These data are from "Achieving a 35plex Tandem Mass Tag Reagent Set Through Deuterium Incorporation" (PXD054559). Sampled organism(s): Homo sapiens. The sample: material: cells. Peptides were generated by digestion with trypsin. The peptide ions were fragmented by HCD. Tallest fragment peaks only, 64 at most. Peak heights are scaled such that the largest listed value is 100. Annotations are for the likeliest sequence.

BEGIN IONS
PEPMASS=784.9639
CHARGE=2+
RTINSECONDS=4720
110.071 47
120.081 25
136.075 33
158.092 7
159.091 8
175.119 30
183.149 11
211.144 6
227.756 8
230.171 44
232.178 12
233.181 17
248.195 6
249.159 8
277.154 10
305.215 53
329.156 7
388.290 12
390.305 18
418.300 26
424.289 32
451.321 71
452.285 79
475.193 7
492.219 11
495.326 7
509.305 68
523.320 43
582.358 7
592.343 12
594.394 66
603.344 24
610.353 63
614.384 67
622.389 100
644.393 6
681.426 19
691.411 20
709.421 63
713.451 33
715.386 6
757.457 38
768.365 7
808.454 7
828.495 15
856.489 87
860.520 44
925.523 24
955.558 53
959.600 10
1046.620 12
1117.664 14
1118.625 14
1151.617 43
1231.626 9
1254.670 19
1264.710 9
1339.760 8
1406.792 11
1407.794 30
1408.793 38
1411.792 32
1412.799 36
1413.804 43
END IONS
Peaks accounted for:
ion	m/z
imm F	120.08
imm Y	136.08
tag ion	305.22
a1	424.29
y1	451.32
b1	452.29
a2	495.33
b2	523.32
a3	582.36
b3-H2O	592.34
b3	610.35
y2	614.38
a4	681.43
b4-H2O	691.41
b4	709.42
y3	713.45
a5	828.50
b5	856.49
y4	860.52
b6	955.56
y6	1046.62
y7	1117.66
b7	1118.63
Call: [TMTpro]-FASVFVYK[TMTpro]
Reliability: very likely
Theoretical neutral mass: 1567.9259 Da
Matched intensity: 48%
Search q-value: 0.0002
Precursor neutral mass: 1567.913 Da